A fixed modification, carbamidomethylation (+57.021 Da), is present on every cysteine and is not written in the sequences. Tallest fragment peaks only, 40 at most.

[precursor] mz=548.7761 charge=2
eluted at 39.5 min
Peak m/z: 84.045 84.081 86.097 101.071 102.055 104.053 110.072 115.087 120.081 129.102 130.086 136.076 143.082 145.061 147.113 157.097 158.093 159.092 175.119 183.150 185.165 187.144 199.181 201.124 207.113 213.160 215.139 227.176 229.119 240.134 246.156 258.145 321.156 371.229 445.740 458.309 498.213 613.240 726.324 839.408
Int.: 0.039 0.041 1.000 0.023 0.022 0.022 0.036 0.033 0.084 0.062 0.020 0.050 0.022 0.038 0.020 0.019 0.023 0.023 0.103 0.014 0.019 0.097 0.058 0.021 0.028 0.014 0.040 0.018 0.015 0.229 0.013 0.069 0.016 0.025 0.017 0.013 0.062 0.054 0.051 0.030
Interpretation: (carb)-TILIDCYR
Probability correct: 90%
Other candidates: none
Mods: carbamylation on the N-terminus
Calculated monoisotopic mass: 1095.5383 Da
Share of listed intensity explained: 72%
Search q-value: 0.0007
Peak identities:
m/z 86.097: imm L/I
m/z 136.076: imm Y
m/z 145.061: b1
m/z 158.093: y1-NH3
m/z 175.119: y1
m/z 199.181: internal IL-CO
m/z 201.124: internal ID-CO
m/z 227.176: internal IL
m/z 229.119: internal ID
m/z 240.134: b2-H2O
m/z 258.145: b2
m/z 321.156: y2-NH3
m/z 371.229: b3
m/z 498.213: y3
m/z 613.240: y4
m/z 726.324: y5
m/z 839.408: y6

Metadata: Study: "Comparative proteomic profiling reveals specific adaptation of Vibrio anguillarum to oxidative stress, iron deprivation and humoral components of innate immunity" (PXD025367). The material is from Vibrio anguillarum. The study examines how the fish pathogen Vibrio anguillarum adapts its proteome to conditions mimicking vibriosis: growth phase, oxidative stress, iron limitation and exposure to salmon serum (complement). Cell pellets and secretomes were profiled by label-free proteomics. The protease here was trypsin. These are HCD spectra acquired on Q Exactive.